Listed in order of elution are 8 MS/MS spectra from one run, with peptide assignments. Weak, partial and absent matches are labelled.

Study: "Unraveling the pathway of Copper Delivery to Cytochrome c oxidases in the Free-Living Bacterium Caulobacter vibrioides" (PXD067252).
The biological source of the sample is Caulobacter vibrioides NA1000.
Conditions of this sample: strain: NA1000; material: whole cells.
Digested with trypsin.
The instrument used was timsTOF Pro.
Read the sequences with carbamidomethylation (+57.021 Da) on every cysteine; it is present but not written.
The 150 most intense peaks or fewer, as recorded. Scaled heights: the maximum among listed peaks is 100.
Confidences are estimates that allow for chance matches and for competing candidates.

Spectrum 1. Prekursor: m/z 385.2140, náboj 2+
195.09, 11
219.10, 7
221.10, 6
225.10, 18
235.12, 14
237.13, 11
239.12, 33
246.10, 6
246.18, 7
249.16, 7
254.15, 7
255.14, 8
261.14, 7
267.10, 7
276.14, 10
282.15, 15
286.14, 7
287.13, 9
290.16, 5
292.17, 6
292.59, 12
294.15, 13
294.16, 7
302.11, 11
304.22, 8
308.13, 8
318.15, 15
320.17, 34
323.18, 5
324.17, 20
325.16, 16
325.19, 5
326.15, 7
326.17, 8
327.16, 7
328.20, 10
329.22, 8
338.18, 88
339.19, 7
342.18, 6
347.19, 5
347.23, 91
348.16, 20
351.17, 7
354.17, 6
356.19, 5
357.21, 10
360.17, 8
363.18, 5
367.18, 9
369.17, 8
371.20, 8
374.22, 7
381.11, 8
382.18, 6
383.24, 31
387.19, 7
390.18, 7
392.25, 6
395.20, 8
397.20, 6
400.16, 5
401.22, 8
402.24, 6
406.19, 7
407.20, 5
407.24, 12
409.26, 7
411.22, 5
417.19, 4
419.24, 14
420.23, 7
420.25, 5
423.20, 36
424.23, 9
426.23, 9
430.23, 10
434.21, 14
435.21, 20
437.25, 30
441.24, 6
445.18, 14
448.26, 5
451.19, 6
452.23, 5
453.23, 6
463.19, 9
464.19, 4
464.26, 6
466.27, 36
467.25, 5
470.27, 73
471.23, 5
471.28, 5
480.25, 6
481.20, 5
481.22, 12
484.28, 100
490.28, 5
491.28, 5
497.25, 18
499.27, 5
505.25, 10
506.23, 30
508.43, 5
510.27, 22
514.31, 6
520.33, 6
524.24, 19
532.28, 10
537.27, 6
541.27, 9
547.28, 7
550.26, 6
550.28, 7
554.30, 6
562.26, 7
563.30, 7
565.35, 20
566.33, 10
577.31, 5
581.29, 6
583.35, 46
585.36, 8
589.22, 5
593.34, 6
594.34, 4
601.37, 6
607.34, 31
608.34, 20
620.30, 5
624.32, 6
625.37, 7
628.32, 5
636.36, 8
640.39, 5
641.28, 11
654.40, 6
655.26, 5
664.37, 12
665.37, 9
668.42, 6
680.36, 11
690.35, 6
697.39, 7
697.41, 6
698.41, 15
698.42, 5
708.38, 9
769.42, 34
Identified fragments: [(246.18, "y2"), (347.23, "y3"), (484.28, "y4"), (583.35, "y5"), (654.40, "y6"), (286.14, "b3"), (423.20, "b4"), (524.24, "b5"), (329.22, "y3-18"), (466.27, "y4-18"), (467.25, "y4-17"), (565.35, "y5-18"), (566.33, "y5-17"), (506.23, "b5-18"), (395.20, "a4"), (769.42, "prec"), (320.17, "internal VHT-18"), (338.18, "internal VHT"), (437.25, "internal VHTV")]
Match: DAVHTVK 95%

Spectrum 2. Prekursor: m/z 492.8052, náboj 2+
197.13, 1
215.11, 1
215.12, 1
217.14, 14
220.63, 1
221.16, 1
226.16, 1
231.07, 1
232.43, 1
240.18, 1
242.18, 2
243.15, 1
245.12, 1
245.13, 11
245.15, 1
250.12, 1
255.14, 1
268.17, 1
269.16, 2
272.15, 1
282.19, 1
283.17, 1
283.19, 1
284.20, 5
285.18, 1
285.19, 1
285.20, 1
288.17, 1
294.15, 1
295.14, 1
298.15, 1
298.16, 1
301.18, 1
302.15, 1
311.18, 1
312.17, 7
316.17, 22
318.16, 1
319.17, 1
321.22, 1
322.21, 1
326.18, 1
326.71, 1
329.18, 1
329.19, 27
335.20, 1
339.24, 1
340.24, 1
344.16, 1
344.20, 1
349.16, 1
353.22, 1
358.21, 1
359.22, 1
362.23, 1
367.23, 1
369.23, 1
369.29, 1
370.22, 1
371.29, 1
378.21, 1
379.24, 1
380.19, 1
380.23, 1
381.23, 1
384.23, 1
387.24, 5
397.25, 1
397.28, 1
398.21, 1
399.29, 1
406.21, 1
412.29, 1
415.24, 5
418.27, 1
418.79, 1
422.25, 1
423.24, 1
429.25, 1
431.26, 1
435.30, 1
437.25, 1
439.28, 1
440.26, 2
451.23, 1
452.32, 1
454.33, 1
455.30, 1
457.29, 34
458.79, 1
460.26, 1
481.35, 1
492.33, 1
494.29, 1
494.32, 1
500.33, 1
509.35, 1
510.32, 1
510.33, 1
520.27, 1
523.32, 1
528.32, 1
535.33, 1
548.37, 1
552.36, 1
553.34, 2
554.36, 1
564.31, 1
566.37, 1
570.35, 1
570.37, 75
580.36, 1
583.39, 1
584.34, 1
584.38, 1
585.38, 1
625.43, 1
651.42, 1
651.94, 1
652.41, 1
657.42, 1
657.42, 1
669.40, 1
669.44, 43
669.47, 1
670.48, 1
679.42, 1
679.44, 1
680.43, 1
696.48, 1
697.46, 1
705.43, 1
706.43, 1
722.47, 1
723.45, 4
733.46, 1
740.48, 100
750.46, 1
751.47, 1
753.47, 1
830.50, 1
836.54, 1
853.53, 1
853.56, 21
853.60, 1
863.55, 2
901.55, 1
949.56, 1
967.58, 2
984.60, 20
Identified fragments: [(329.19, "y3"), (457.29, "y4"), (570.37, "y5"), (669.44, "y6"), (740.48, "y7"), (853.56, "y8"), (245.13, "b2"), (316.17, "b3"), (415.24, "b4"), (528.32, "b5"), (753.47, "b7"), (215.11, "y2-17"), (311.18, "y3-18"), (312.17, "y3-17"), (439.28, "y4-18"), (440.26, "y4-17"), (220.63, "y4-17^2+"), (553.34, "y5-17"), (326.71, "y6-17^2+"), (723.45, "y7-17"), (836.54, "y8-17"), (298.16, "b3-18"), (217.14, "a2"), (288.17, "a3"), (387.24, "a4"), (500.33, "a5"), (984.60, "prec"), (242.18, "internal LK"), (283.17, "internal KPG"), (284.20, "internal LAV"), (339.24, "internal LKP"), (397.28, "internal LAVL"), (412.29, "internal AVLK"), (285.20, "internal LAV M+1")]
Match: MLAVLKPGR 99%

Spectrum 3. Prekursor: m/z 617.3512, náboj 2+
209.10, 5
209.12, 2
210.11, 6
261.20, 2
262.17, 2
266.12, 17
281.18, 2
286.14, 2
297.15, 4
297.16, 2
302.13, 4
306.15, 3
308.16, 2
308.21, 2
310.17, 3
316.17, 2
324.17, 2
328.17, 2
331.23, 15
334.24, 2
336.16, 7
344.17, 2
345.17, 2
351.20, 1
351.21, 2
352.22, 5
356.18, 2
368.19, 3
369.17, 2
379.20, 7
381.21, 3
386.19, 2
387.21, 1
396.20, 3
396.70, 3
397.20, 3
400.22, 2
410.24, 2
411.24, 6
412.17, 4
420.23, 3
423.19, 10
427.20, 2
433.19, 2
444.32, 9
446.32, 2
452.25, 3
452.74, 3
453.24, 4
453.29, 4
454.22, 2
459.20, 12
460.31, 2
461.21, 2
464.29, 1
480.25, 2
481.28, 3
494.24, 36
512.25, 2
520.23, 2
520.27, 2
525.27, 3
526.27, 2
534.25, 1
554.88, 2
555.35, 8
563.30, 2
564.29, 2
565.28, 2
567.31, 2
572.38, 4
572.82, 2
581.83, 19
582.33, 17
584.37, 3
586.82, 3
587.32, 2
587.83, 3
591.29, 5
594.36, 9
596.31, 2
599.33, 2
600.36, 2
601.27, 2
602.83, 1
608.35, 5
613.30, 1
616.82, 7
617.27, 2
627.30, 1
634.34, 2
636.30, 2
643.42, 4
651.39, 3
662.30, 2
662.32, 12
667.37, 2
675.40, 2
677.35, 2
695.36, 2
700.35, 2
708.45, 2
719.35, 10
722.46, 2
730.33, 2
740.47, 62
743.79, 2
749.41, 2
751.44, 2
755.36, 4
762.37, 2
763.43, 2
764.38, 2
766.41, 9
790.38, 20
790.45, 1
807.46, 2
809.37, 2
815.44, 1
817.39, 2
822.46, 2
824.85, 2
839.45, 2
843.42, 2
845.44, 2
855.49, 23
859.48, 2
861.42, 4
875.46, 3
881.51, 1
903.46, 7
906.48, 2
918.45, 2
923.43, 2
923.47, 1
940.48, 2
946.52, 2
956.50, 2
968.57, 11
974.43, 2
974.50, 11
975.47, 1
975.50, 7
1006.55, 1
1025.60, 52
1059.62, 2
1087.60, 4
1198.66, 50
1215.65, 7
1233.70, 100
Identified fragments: [(331.23, "y3"), (444.32, "y4"), (572.38, "y5"), (643.42, "y6"), (740.47, "y7"), (855.49, "y8"), (968.57, "y9"), (1025.60, "y10"), (581.83, "y11^2+"), (209.10, "b2"), (266.12, "b3"), (379.20, "b4"), (494.24, "b5"), (591.29, "b6"), (662.32, "b7"), (790.38, "b8"), (903.46, "b9"), (974.50, "b10"), (1087.60, "b11"), (555.35, "y5-17"), (572.82, "y11-18^2+"), (956.50, "b10-18"), (351.21, "a4"), (608.35, "prec-18^2+"), (1233.70, "prec"), (286.14, "internal GLD"), (410.24, "internal PAQL"), (423.19, "internal HGLD"), (481.28, "internal PAQLA"), (594.36, "internal PAQLAL"), (582.33, "y11^2+ M+1"), (975.50, "b10 M+1")]
Match: AHGLDPAQLALK 99%

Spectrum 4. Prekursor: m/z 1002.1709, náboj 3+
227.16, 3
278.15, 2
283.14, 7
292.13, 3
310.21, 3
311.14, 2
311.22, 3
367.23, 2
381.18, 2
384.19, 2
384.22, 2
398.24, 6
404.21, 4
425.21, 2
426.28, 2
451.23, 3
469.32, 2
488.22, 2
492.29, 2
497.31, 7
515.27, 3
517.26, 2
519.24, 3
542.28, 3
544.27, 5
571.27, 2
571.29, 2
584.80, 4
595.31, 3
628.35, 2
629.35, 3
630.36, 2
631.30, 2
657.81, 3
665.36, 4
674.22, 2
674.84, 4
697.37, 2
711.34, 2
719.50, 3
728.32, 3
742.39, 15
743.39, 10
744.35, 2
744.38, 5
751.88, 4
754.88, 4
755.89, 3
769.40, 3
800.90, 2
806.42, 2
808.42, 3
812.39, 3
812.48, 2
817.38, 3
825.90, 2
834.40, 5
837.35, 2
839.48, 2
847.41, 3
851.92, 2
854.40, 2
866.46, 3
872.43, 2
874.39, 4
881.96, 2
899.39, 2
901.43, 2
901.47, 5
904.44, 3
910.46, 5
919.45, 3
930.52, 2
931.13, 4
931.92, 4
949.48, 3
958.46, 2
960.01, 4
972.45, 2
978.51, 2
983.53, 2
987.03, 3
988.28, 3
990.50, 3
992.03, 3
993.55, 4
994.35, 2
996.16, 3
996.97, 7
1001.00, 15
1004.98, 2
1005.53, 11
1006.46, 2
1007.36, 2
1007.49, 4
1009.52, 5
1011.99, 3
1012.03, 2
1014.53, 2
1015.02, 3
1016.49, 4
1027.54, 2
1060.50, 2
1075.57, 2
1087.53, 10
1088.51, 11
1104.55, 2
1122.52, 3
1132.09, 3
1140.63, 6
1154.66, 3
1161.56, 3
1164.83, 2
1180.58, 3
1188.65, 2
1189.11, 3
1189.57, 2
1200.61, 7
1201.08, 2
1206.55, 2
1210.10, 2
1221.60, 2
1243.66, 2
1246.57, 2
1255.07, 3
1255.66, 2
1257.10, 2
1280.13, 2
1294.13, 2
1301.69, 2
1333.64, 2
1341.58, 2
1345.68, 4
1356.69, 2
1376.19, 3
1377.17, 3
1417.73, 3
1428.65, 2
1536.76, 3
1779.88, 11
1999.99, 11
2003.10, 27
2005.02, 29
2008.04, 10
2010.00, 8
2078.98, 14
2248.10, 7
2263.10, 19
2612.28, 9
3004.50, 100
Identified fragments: [(492.29, "y4"), (629.35, "y5"), (901.47, "y9"), (451.23, "y9^2+"), (1016.49, "y10"), (1087.53, "y11"), (544.27, "y11^2+"), (1333.64, "y13"), (2263.10, "y21"), (398.24, "b5"), (497.31, "b6"), (628.35, "b7"), (742.39, "b8"), (754.88, "b15^2+"), (1257.10, "b25^2+"), (2612.28, "b26"), (584.80, "y12-18^2+"), (854.40, "y16-17^2+"), (1180.58, "y22-17^2+"), (919.45, "b10-17"), (901.43, "b17-17^2+"), (996.16, "prec-18^3+"), (3004.50, "prec"), (743.39, "b8 M+1")]
Match: AALAAVMNPPKSEDLYFVADGTGGHVFAR 90%

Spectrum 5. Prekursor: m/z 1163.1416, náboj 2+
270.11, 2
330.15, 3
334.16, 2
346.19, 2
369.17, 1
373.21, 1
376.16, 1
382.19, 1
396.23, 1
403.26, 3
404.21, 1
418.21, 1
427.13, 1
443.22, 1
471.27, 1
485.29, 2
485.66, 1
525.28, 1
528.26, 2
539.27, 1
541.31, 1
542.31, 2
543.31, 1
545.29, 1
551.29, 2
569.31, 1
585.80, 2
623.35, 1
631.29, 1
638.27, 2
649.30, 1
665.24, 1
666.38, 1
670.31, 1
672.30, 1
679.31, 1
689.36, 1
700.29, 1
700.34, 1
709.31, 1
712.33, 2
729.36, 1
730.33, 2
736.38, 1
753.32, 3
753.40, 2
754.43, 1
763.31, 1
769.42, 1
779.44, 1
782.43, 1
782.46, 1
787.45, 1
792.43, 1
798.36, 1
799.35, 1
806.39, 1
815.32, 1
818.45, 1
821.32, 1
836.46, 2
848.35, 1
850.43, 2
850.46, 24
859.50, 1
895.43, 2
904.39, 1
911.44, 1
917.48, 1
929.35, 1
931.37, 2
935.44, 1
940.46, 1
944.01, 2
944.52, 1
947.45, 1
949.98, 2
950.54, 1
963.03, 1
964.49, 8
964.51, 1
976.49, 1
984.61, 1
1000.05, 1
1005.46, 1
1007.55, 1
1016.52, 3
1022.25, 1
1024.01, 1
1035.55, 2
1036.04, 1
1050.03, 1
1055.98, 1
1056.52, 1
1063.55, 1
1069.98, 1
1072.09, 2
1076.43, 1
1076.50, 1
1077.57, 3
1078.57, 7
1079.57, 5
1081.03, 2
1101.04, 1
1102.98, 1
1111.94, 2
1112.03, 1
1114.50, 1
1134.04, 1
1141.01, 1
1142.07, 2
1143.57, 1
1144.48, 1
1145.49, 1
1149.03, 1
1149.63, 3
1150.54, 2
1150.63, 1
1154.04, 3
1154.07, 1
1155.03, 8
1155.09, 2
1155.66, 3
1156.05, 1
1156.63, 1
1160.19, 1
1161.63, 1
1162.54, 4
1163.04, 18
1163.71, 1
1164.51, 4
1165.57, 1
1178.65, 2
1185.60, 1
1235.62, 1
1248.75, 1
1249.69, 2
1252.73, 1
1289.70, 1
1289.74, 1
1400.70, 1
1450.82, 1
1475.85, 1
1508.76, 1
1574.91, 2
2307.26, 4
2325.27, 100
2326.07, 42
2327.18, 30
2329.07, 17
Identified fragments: [(471.27, "y4"), (753.40, "y8"), (850.46, "y9"), (964.49, "y10"), (1077.57, "y11"), (1289.74, "y13"), (1035.55, "y22^2+"), (569.31, "b7"), (779.44, "b9"), (836.46, "b10"), (1149.63, "b13"), (736.38, "y8-17"), (551.29, "b7-18"), (818.45, "b10-18"), (541.31, "a7"), (2325.27, "prec"), (1150.63, "b13 M+1")]
Match: IAAGQAGPLGEALVLNPPGAGPQAR 90%

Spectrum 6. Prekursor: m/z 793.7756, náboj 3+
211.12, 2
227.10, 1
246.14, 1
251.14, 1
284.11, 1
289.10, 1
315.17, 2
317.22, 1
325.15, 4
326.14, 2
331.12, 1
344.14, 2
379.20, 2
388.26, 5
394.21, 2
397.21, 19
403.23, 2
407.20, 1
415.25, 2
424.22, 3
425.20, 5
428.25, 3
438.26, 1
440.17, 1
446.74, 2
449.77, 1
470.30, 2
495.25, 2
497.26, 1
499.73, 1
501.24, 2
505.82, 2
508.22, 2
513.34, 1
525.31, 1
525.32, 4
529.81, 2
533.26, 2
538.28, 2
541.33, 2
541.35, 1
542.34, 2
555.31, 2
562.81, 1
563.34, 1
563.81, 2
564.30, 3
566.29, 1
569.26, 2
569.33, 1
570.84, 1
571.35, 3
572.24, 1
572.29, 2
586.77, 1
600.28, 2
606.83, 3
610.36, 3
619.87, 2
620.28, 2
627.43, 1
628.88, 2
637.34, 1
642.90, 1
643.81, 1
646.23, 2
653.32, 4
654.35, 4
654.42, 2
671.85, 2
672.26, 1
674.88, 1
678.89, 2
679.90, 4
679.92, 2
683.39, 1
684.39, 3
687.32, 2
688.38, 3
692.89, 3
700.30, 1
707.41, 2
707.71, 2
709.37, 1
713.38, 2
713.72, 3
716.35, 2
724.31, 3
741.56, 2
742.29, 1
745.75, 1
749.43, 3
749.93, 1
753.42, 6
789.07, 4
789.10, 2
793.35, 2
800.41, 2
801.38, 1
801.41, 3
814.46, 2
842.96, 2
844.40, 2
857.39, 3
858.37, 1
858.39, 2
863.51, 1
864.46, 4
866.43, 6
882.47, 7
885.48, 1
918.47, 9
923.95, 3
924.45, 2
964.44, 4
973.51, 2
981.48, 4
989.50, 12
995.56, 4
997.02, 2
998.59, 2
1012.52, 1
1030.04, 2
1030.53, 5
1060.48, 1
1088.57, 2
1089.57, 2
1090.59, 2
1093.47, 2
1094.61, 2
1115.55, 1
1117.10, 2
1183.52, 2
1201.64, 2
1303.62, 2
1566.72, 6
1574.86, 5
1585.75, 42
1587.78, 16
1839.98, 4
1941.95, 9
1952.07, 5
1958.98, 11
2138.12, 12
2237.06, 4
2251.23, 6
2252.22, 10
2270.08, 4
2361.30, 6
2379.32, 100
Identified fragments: [(317.22, "y3"), (388.26, "y4"), (525.32, "y5"), (654.35, "y6"), (753.42, "y7"), (882.47, "y8"), (995.56, "y9"), (562.81, "y10^2+"), (1952.07, "y18"), (2138.12, "y20"), (713.38, "y20^3+"), (2251.23, "y21"), (428.25, "b4"), (541.33, "b5"), (654.42, "b6"), (998.59, "b9"), (692.89, "b13^2+"), (749.43, "b14^2+"), (1117.10, "b21^2+"), (637.34, "y6-17"), (864.46, "y8-18"), (513.34, "a5"), (2379.32, "prec"), (713.72, "y20^3+ M+1"), (749.93, "b14^2+ M+1"), (2252.22, "y21 M+1")]
Match: KLADILKDTGLSEIEVEHAGLK 45%; or KIADILKDTGLSEIEVEHAGLK 45%

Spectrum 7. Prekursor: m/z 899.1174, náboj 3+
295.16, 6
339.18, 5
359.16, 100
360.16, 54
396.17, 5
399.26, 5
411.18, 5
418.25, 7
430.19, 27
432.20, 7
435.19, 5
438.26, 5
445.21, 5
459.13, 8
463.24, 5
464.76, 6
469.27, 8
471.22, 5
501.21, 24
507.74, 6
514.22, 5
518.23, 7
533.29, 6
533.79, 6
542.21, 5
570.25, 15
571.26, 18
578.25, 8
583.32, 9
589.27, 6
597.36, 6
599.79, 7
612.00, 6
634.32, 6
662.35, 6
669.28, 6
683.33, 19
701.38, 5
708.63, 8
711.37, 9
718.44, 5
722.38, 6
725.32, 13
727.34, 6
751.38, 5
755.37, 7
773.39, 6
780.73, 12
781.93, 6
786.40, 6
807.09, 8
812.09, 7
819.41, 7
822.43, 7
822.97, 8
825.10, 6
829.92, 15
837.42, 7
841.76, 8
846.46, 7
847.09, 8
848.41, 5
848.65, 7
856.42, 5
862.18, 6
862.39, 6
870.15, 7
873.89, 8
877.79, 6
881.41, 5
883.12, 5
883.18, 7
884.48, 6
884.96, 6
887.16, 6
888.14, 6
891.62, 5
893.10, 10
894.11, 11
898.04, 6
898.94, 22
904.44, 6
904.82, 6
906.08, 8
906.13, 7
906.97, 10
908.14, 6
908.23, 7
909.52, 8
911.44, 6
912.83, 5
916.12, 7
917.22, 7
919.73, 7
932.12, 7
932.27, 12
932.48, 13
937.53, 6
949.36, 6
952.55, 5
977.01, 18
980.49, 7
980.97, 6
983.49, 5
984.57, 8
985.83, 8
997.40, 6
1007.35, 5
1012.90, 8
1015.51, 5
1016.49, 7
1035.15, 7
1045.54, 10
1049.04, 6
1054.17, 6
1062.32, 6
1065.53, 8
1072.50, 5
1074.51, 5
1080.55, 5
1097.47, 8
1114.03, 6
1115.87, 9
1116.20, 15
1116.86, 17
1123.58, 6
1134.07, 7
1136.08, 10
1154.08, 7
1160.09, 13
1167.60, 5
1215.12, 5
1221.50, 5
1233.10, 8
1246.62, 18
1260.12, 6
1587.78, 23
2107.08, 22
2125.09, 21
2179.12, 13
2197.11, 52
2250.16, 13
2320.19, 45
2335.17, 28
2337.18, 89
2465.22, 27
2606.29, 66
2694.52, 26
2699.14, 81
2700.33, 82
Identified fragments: [(359.16, "y4"), (430.19, "y5"), (725.32, "y8"), (1246.62, "y13"), (906.97, "y19^2+"), (2197.11, "y23"), (1167.60, "y24^2+"), (2465.22, "y25"), (1233.10, "y25^2+"), (570.25, "b5"), (683.33, "b6"), (2179.12, "b21"), (2337.18, "b23"), (2606.29, "b26"), (977.01, "b19-18^2+"), (1045.54, "b20-18^2+"), (1160.09, "b23-18^2+"), (893.10, "prec-18^3+"), (360.16, "y4 M+1")]
Match: MVMHALAEELAGPVHALSIHASAPGDA 90%

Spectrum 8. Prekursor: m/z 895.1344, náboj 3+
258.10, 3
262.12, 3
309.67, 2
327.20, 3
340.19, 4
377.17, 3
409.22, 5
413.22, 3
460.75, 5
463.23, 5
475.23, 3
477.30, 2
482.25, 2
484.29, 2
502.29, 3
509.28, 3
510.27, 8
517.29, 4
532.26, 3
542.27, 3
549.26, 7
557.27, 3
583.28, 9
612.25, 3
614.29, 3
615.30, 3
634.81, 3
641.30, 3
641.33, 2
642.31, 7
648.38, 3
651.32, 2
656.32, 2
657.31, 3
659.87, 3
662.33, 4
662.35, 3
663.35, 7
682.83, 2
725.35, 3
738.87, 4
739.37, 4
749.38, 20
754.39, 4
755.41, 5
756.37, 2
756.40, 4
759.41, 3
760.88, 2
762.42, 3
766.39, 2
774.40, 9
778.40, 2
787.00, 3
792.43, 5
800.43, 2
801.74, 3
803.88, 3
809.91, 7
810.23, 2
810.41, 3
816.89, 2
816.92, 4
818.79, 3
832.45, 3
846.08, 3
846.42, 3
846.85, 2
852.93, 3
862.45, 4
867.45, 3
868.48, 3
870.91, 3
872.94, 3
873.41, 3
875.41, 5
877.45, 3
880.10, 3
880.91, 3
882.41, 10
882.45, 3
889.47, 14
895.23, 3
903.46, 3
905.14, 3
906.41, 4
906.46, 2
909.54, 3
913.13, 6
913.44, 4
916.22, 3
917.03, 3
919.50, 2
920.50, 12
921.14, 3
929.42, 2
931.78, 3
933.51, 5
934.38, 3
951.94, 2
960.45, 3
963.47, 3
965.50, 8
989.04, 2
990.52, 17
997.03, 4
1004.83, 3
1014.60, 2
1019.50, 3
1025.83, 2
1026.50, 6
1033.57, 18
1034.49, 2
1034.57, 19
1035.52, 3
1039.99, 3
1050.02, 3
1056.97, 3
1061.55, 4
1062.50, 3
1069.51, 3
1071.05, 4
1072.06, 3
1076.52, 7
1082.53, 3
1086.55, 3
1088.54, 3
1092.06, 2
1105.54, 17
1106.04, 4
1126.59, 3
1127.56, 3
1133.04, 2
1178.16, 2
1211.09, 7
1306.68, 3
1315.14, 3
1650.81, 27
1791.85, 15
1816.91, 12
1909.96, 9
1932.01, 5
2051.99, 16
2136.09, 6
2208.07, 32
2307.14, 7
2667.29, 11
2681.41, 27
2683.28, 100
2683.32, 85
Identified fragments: [(409.22, "y3"), (510.27, "y4"), (641.30, "y5"), (754.39, "y6"), (656.32, "y12^2+"), (1650.81, "y15"), (882.45, "y16^2+"), (1306.68, "y24^2+"), (792.43, "b8"), (920.50, "b9"), (460.75, "b9^2+"), (1033.57, "b10"), (517.29, "b10^2+"), (1816.91, "b18"), (965.50, "b19^2+"), (583.28, "y11-18^2+"), (816.92, "y15-18^2+"), (662.33, "b7-17"), (903.46, "b9-17"), (889.47, "prec-17^3+"), (1034.57, "b10 M+1")]
Match: AAQIAHSIQIPLEQDGGSLLMTFSR 90%
Probable second peptide in the scan: FNNVGVNLVWSHLDDVVDDNPASR, charge 3, m/z 894.77; its peaks: b2 262.12, b4 475.23, y8 873.41, y20 2208.07, y21 2307.14